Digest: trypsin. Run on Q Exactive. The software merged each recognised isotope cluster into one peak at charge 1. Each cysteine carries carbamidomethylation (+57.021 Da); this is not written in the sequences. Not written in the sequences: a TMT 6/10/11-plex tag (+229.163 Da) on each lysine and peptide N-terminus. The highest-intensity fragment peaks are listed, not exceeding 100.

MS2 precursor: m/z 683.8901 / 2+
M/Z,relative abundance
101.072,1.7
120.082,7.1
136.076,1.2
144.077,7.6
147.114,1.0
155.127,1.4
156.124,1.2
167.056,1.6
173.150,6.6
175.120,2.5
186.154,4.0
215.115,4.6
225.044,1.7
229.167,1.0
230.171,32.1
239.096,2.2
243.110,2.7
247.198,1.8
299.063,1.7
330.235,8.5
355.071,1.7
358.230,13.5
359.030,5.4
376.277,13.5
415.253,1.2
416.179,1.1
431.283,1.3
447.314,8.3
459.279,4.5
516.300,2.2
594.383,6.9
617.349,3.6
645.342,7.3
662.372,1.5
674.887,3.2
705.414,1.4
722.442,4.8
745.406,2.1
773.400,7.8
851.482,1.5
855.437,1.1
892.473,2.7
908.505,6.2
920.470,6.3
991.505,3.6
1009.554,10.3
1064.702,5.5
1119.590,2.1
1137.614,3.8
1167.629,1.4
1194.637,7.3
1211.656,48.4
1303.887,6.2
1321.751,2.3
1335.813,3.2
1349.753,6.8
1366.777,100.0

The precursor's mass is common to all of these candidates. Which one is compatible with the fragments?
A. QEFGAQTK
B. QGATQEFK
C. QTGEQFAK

Option C: QTGEQFAK. Totals of matched b and y ions: 4 for A, 5 for B and 14 for C.

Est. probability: 0.99
Peak annotations:
1366.777,prec
230.171,tag ion
358.230,b(1)
376.277,y(1)
1009.554,y(7)
330.235,a(1)
447.314,y(2)
773.400,b(5)
645.342,b(4)
120.082,imm. F
594.383,y(3)
920.470,b(6)
908.505,y(6)
722.442,y(4)
459.279,b(2)
617.349,a(4)
991.505,b(7)
674.887,prec-18^2
892.473,a(6)
516.300,b(3)
745.406,a(5)
101.072,imm. Q
851.482,y(5)
705.414,y(4)-17
431.283,a(2)
416.179,int. TGEQ